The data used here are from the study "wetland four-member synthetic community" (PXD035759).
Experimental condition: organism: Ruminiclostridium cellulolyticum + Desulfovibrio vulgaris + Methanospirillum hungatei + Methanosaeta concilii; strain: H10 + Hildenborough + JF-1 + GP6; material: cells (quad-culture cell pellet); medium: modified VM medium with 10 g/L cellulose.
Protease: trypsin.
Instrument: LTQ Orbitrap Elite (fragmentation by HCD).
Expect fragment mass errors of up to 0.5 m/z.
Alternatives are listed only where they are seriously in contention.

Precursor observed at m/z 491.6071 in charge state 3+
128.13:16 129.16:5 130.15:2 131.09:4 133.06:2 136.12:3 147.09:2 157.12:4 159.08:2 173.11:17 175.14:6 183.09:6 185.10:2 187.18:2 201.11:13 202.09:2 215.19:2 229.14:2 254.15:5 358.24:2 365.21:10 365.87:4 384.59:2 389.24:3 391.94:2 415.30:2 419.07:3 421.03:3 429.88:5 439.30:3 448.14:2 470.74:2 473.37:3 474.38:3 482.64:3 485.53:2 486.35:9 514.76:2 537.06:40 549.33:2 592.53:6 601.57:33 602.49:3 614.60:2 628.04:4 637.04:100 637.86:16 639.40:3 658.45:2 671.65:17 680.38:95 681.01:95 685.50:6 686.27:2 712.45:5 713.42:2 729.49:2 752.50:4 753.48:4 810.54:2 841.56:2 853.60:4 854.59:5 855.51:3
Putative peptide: ISAETLEPSRLTR
Assignment confidence: near certain
Mass error: +0.0 ppm
Explained intensity: 58%
Bond coverage: 9 of 12
Protein: Arginine--tRNA ligase (argS, B8I592)
Position in protein: 497-509
Measured neutral mass: 1471.799 Da
Stretches of unproven order: P8-R10, L11-T12
Peak labels: {"173.11": "a2+", "175.14": "y1+", "183.09": "b2-H2O+", "201.11": "b2+", "254.15": "b3-H2O+", "365.21": "y6++", "389.24": "y3+", "429.88": "y7++", "486.35": "y8++", "537.06": "y9++", "601.57": "y10++", "637.04": "y11++", "671.65": "y12-H2O++", "680.38": "y12++", "729.49": "y6+"}